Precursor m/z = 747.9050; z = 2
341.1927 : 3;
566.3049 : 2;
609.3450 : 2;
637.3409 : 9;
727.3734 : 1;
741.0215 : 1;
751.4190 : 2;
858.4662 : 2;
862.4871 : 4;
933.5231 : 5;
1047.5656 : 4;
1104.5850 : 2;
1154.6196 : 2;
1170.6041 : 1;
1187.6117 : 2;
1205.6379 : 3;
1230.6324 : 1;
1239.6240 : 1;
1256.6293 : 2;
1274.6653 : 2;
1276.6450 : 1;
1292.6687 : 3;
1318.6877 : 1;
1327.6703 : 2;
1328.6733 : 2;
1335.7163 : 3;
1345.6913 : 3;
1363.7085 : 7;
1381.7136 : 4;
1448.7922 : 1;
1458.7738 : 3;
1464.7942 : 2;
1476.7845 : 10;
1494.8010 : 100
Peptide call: SPRPQAPKANGTSAL - 0.99
PTMs: none | Elemental formula: C63H107N21O21 | Error: +0.3 ppm | Matched intensity: 80% | Cleavages seen: 10 of 14 | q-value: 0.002 | From protein: Nucleolar and coiled-body phosphoprotein 1 (NOLC1, Q14978) | Location: 538-552
Annotation:
341.1927 → b3
566.3049 → b5
609.3450 → a6
637.3409 → b6
858.4662 → y9
862.4871 → b8
933.5231 → b9
1047.5656 → b10
1104.5850 → b11
1154.6196 → y12
1205.6379 → b12
1274.6653 → b13-H2O
1292.6687 → b13
1335.7163 → a14
1345.6913 → b14-H2O
1363.7085 → b14
1494.8010 → prec

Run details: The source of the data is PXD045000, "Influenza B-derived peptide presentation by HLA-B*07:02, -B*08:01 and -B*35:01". The analysed material came from Homo sapiens. Recorded for this sample: strain: C1R.B*07:02; material: B-lymphoblastoid cells; genotype: transfected with HLA-B*07:02; treatment: uninfected; extract: HLA class I peptides immunopurified with W6/32 antibody; fraction: pool 8. These are peptides measured without any protease digest. Analysis was carried out on Q Exactive.